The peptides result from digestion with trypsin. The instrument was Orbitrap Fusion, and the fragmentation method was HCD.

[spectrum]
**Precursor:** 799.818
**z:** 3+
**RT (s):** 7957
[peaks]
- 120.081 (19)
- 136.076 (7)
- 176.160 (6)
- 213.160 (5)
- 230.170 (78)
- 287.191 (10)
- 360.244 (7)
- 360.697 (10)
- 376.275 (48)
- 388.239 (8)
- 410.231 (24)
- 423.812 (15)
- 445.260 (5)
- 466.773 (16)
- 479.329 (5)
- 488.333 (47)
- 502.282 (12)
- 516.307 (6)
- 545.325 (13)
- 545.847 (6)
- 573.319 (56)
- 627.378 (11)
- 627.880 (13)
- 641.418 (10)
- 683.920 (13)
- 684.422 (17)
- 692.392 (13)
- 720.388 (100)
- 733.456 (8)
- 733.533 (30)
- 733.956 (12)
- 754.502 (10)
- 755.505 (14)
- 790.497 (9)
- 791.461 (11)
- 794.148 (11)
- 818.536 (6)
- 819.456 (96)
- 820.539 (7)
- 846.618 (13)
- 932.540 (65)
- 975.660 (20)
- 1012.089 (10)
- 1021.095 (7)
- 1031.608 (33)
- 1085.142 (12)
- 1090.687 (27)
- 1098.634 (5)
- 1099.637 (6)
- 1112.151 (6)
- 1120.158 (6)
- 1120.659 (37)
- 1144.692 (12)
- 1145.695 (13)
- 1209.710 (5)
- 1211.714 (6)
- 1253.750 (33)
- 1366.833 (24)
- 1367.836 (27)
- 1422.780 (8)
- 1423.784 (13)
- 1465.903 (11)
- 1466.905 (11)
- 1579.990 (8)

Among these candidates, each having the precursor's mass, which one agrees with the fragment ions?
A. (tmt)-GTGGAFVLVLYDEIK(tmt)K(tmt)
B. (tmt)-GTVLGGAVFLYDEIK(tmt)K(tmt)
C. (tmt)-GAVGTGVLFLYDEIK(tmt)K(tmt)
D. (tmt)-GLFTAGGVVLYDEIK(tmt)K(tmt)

Answer: A

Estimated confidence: 99%
Fragment ions: 120.081 is imm(F) | 136.076 is imm(Y) | 213.160 is int VL | 230.170 is cleaved tag | 287.191 is b1 | 360.244 is a2 | 376.275 is y1 | 388.239 is b2 | 423.812 is y3²⁺ | 445.260 is b3 | 479.329 is y4-H2O²⁺ | 488.333 is y4²⁺ | 502.282 is b4 | 545.325 is a5 | 545.847 is y5²⁺ | 573.319 is b5 | 627.378 is y6²⁺ | 627.880 is y6²⁺ iso1 | 683.920 is y7²⁺ | 684.422 is y7²⁺ iso1 | 692.392 is a6 | 720.388 is b6 | 733.456 is y8²⁺ | 733.533 is y2 | 733.956 is y8²⁺ iso1 | 791.461 is a7 | 794.148 is precursor-NH3³⁺ | 819.456 is b7 | 846.618 is y3 | 932.540 is b8 | 975.660 is y4 | 1031.608 is b9 | 1090.687 is y5 | 1144.692 is b10 | 1145.695 is b10 iso1 | 1253.750 is y6 | 1366.833 is y7 | 1367.836 is y7 iso1 | 1422.780 is b12 | 1423.784 is b12 iso1 | 1465.903 is y8 | 1466.905 is y8 iso1